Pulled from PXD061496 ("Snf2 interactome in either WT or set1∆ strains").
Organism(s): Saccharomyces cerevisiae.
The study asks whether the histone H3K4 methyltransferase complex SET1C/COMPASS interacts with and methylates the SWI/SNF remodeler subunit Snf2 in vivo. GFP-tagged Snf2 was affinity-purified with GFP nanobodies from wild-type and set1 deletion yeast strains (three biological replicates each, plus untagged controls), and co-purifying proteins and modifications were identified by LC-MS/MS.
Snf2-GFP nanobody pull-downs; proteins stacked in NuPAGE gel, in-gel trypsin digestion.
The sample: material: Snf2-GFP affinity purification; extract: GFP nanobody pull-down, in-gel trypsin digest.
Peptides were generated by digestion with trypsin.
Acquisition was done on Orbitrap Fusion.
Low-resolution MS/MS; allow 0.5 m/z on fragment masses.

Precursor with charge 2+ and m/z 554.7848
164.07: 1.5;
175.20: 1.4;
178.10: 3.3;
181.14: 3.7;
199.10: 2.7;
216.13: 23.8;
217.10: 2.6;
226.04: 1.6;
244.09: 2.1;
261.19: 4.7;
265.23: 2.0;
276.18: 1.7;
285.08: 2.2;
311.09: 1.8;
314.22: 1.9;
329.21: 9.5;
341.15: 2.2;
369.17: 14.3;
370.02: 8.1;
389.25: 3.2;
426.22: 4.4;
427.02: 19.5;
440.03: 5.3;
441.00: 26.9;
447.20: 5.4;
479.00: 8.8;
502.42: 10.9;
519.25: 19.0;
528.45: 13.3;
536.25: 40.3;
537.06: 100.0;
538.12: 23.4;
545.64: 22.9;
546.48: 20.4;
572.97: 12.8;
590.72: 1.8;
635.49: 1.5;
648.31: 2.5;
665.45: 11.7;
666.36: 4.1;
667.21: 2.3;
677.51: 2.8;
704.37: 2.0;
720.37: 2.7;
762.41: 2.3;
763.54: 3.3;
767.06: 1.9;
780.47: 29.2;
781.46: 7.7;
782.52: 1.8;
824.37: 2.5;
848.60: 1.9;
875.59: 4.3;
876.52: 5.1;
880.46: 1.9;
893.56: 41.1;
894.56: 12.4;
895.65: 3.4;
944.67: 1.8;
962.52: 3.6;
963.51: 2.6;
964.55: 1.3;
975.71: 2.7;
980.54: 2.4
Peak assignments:
261.19 y2
389.25 y3
536.25 y4
665.45 y5
780.47 y6
893.56 y7
216.13 b2
329.21 b3
720.37 b6
962.52 b8
244.09 y2-NH3
519.25 y4-NH3
648.31 y5-NH3
762.41 y6-H2O
763.54 y6-NH3
875.59 y7-H2O
876.52 y7-NH3
502.42 y8-H2O++
199.10 b2-NH3
426.22 b4-H2O
545.64 prec-H2O++
666.36 y5 13C
781.46 y6 13C
894.56 y7 13C
963.51 b8 13C
ID: SQLDEFKNK, 99%
Theoretical neutral mass: 1107.5560 Da
Mass error: -0.9 ppm
Intensity explained: 47%
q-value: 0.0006
Organism: Saccharomyces cerevisiae
Measured neutral mass: 1107.555 Da
Residues the ladder does not order: S1-Q2